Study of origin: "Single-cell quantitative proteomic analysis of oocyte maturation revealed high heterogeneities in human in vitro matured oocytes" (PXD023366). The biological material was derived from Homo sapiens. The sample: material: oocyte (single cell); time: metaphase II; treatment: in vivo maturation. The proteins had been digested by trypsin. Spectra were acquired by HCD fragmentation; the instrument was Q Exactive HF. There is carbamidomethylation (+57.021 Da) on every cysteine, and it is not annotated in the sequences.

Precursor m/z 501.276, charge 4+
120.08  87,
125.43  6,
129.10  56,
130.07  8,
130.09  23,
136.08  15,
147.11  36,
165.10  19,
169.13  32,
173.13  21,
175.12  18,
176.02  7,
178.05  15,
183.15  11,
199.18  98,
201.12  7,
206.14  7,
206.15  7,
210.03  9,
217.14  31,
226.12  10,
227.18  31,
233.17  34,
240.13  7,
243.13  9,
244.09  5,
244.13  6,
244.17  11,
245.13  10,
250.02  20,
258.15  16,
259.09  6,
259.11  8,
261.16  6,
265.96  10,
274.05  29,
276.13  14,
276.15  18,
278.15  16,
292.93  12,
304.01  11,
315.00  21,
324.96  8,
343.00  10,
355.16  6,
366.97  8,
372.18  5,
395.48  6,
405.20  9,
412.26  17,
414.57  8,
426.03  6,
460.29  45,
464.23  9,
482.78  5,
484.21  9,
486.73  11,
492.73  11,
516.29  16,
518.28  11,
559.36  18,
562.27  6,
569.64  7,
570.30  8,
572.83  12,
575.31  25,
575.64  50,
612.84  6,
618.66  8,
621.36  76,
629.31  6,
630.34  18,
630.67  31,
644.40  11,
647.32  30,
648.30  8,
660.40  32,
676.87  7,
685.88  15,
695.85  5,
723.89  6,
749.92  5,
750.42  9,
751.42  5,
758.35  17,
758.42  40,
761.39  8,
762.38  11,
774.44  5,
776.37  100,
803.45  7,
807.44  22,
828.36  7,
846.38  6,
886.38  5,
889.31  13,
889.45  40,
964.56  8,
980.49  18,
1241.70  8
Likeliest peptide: IFQN(deam)KEPLIRPTASQMK
Probability: 95%
Modifications: deamidation on N4 | Molecular formula: C89H148N24O26S | Calculated mass: 2001.0717 Da | Intensity explained: 31% | Cleavages seen: 11 of 16 | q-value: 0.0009 | Neutral mass: 2001.075 Da | Stretches of unproven order: I9-R10, P11-Q15
Identified fragments: 147.11 [y1], 278.15 [y2], 762.38 [y7], 516.29 [y9++], 572.83 [y10++], 1241.70 [y11], 621.36 [y11++], 414.57 [y11+++], 685.88 [y12++], 749.92 [y13++], 807.44 [y14++], 630.34 [y16+++], 261.16 [b2], 129.10 [y1-H2O], 130.09 [y1-NH3], 647.32 [y6-H2O], 648.30 [y6-NH3], 612.84 [y11-NH3++], 676.87 [y12-H2O++], 233.17 [a2], 120.08 [Imm-F], 630.67 [y16+++ isotope], 750.42 [y13++ isotope]